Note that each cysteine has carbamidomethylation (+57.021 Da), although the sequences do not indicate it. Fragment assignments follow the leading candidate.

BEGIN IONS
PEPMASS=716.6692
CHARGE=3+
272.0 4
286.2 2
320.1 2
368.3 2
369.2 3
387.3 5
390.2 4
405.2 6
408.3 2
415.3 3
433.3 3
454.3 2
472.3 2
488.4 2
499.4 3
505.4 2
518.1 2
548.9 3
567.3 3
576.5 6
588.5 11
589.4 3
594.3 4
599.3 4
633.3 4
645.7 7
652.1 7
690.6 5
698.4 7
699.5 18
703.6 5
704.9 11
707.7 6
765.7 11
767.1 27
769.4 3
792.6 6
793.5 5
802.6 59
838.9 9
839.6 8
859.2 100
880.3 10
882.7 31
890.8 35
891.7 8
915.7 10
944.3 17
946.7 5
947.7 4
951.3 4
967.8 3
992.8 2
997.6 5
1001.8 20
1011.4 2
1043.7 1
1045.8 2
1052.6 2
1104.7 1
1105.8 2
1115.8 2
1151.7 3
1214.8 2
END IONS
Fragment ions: 1001.8 b17++ or y17-H2O++, 704.9 y12-H2O++, 576.5 b10++, 997.6 y8, 690.6 b12++, 769.4 y6, 1151.7 b10, 548.9 y9++, 1052.6 b9
Sequence: KSPFDFCGLVLDYNEDTK [fairly confident, 90%]
Precursor mass error: -1.1 ppm; Protein: Peptidase U32 family protein (NWMN_1513, A0A0H3K8U8)

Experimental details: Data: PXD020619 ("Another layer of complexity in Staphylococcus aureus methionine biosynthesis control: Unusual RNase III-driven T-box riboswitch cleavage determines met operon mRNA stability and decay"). Derived from Staphylococcus aureus subsp. aureus str. Newman. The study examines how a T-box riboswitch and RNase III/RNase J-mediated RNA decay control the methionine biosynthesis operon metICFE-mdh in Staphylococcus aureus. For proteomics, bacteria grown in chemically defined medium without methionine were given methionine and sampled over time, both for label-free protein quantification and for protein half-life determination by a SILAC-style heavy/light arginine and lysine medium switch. Recorded for this sample: strain: Newman; material: cells; medium: chemically defined medium without methionine; treatment: methionine addition after methionine deprivation; dose: 10 mM methionine. The peptides come from proteins digested with trypsin. Fragment tolerance: 0.5 m/z.